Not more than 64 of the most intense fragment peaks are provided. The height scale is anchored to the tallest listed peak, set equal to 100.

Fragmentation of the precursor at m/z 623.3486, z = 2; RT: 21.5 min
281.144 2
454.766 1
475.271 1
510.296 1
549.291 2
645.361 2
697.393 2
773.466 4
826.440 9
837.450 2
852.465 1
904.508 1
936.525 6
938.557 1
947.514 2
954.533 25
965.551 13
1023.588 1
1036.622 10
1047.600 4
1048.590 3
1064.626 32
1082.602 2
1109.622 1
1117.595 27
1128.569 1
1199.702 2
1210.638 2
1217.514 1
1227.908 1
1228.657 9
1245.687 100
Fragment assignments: {"y2": 281.144, "b4": 549.291, "y5": 697.393, "y6": 826.440, "b6": 852.465, "y7-H2O": 936.525, "y7": 954.533, "b7": 965.551, "a8": 1036.622, "b8-NH3": 1047.600, "b8-NH3 isotope": 1048.590, "b8": 1064.626, "y8": 1117.595, "parent": 1245.687}
First choice: KYKERFLVY
Match confidence: 0.99
Not ruled out: n/a
Calculated monoisotopic mass: 1244.6917 Da; Intensity explained: 87%; Bonds covered: 7 of 8; Protein: Proto-oncogene vav (VAV1, P15498); Location: 272-280; Taxon: Homo sapiens; Order not fixed by the main ion series: R5-F6

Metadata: Derived from Homo sapiens. Experimental condition: material: pleural effusion cells; clinical group: epithelioid malignant pleural mesothelioma; extract: HLA class I peptides (W6/32 immunoprecipitation). No protease digestion was performed before the peptides were measured. What were the spectra measured on? Bruker Daltonics timsTOF series.